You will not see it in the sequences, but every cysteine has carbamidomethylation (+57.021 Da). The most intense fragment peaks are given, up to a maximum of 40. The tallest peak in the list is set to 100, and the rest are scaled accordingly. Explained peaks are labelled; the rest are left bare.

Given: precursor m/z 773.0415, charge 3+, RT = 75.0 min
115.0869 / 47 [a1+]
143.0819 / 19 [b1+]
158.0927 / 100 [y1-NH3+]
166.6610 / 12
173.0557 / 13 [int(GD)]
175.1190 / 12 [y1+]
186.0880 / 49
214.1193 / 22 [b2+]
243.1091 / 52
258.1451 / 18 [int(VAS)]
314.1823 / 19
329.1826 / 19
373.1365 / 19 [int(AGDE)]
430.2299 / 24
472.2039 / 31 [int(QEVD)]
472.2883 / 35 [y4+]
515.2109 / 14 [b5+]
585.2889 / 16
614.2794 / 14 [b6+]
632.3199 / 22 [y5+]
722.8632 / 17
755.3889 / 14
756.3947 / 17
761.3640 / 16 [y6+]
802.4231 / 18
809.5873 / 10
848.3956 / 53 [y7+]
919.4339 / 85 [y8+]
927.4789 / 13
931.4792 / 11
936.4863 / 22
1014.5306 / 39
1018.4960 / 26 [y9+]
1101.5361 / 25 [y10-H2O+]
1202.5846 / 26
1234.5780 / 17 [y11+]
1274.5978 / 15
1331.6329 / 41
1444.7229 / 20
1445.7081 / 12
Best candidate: [+43.0058]-VAGDEVIQEVDTVASECPSLR
Confidence: very strong, 99%
Competing matches: n/a
Elemental formula: C95H157N27O38S | Theoretical neutral mass: 2316.0904 Da | Error: +5.3 ppm | Explained intensity: 56% | Order not fixed by the main ion series: G3-E5, I7-V10, D11-T12, P18-L20

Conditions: Sample species: Homo sapiens. Conditions of this sample: clinical group: histologically normal; time: adult; material: kidney; extract: basic reversed-phase peptide fractionation; method: basic reversed-phase fractionation, LTQ Orbitrap Velos; fraction: 20. Dissociation method: HCD.